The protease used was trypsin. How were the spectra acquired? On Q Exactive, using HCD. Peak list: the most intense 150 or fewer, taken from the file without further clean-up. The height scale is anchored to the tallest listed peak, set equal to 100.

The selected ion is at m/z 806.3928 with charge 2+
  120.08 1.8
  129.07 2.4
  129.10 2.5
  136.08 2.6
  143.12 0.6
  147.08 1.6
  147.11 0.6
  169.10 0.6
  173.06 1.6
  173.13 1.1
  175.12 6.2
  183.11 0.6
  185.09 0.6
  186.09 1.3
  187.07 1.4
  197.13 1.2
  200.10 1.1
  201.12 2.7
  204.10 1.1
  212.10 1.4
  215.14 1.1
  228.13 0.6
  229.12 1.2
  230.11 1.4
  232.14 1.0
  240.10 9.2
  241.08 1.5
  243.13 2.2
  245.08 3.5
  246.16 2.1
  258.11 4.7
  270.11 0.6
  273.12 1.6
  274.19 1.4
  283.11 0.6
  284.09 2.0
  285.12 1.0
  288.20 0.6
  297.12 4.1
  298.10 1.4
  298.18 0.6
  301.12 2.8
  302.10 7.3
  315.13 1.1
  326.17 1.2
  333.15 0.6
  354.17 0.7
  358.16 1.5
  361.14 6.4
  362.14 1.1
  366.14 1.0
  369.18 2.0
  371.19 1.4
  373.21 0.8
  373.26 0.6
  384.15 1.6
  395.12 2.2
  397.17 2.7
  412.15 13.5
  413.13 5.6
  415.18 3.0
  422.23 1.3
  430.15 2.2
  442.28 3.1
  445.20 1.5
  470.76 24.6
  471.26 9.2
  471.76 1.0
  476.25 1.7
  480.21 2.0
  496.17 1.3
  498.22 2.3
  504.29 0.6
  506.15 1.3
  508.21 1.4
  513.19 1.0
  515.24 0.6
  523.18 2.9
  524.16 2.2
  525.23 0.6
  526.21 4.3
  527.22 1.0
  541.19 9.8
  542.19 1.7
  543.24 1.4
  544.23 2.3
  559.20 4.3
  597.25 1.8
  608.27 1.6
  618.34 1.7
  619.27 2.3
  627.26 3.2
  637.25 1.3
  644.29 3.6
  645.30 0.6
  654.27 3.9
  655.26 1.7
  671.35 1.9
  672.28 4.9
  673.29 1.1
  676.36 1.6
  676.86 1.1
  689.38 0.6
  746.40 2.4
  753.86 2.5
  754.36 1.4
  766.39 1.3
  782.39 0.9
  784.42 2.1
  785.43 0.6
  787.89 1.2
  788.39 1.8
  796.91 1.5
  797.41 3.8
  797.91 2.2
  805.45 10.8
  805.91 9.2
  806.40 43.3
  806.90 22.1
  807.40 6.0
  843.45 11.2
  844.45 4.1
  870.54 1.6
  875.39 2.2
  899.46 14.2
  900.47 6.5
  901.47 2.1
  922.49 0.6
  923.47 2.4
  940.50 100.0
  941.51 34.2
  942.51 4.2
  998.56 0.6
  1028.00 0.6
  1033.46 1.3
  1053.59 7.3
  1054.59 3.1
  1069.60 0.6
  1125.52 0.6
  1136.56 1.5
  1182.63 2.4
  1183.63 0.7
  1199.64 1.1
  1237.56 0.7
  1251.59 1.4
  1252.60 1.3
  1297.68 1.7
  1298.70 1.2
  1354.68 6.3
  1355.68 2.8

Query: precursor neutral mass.
1610.771 Da, calculated as (m/z − 1.00728) × 2.

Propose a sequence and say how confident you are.
EQGDELPPGANMVVR
Match probability: 0.99

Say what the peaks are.
y_9: 940.50
y_9 13C: 941.51
y_9^2: 470.76
b_4-H2O: 412.15
y_8: 843.45
b_5-H2O: 541.19
b_2-H2O: 240.10
y_9^2 13C: 471.26
internal GDE: 302.10
y_10: 1053.59
y_13: 1354.68
y_1: 175.12
b_4-NH3: 413.13
b_6: 672.28
b_2: 258.11
b_5: 559.20
y_9 13C2: 942.51
y_8 13C: 844.45
b_3-H2O: 297.12
b_6-H2O: 654.27
a_6: 644.29
internal DE: 245.08
y_10 13C: 1054.59
internal GDEL: 415.18
y_13 13C: 1355.68
internal QGD: 301.12
internal GA: 129.07
y_9-NH3: 923.47
y_11: 1182.63
y_7: 746.40
b_4: 430.15
internal EL: 243.13
internal GDE-H2O: 284.09
y_5: 618.34
internal GD: 173.06
b_2-NH3: 241.08
internal DEL: 358.16
y_2: 274.19
b_3-NH3: 298.10
a_2: 230.11
y_8^2: 422.23
internal QG: 186.09
internal EL-CO: 215.14
b_3: 315.13
y_9^2 13C2: 471.76
y_11 13C: 1183.63
a_6 13C: 645.30
y_3: 373.26
y_6: 689.38

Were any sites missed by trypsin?
Zero missed sites.